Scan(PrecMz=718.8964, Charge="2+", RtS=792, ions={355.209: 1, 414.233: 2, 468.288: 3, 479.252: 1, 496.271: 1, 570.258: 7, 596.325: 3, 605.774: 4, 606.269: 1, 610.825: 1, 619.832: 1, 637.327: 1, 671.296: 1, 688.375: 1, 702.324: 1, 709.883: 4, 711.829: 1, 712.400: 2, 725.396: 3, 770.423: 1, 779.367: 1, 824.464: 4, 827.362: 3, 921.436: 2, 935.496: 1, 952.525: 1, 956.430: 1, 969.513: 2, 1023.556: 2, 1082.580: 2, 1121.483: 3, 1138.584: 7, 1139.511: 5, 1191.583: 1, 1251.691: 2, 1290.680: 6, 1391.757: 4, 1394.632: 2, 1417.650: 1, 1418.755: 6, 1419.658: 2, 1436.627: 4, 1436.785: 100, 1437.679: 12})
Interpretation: (+57.02)-KLDAQVQELHAK
Posterior probability: 0.50
Lower-ranked matches: K(+57.02)LDAQVQELHAK 0.35
The fragments leave the site open.
Protein: Myosin-10 (Myh10, Q61879) | Position in protein: 1256-1267
Fragment assignments, assuming the first:
y3: 355.209
b3: 414.233
y4: 468.288
b11-NH3 2+: 637.327
parent-H2O 2+: 709.883
b6: 712.400
y6: 725.396
y7: 824.464
y8-NH3: 935.496
y8: 952.525
b8: 969.513
y9: 1023.556
b9: 1082.580
y10: 1138.584
y11: 1251.691
b11: 1290.680
parent: 1436.785

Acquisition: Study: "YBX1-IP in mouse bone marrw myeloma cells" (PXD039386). Taxonomy: Mus musculus. Conditions of this sample: material: bone marrow myeloma cells; treatment: immunoprecipitation with anti-YBX1 antibody; extract: YBX1 immunoprecipitate, in-gel trypsin digest. Cleavage enzyme: trypsin. The instrument was Q Exactive HF, and the fragmentation method was CID.